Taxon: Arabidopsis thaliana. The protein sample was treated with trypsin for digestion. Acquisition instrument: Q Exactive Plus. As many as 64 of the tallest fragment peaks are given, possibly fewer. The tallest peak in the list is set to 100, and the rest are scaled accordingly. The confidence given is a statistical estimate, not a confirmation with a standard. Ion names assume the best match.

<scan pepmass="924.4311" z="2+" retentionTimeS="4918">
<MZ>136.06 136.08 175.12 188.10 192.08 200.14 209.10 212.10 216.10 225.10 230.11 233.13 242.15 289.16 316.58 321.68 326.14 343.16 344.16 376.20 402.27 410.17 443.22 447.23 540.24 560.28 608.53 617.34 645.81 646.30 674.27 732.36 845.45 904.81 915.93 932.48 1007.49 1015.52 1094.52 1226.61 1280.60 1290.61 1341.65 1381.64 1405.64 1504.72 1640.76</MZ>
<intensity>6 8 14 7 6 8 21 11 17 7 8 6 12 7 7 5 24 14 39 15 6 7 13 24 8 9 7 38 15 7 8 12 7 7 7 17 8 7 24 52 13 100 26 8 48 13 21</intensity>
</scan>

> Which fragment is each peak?
y1 (175.12), y2 (289.16), y3 (376.20), y4 (447.23), y6 (617.34), y7 (732.36), y8 (845.45), y9 (932.48), y12 (1290.61), y12++ (645.81), y13 (1405.64), y14 (1504.72), b2 (216.10), b3 (344.16), b4 (443.22), y10-CH4SO (1015.52), y12-CH4SO (1226.61), y13-CH4SO (1341.65), b3-H2O (326.14), b5-H2O (540.24), a2 (188.10), precursor-NH3++ (915.93), internal PN (212.10), internal TQ (230.11), internal GLA (242.15), internal QVD (343.16)

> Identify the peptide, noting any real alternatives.
NTQVDPNM(+15.99)SLDGLASNR 99%

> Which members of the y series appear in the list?
y1, y2, y3, y4, y6, y7, y8, y9, y12, y13 and y14.

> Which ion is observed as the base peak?
At m/z 1290.61: y12, corresponding to the last 12 residues (PNMSLDGLASNR), charge 1+.

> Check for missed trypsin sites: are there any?
None.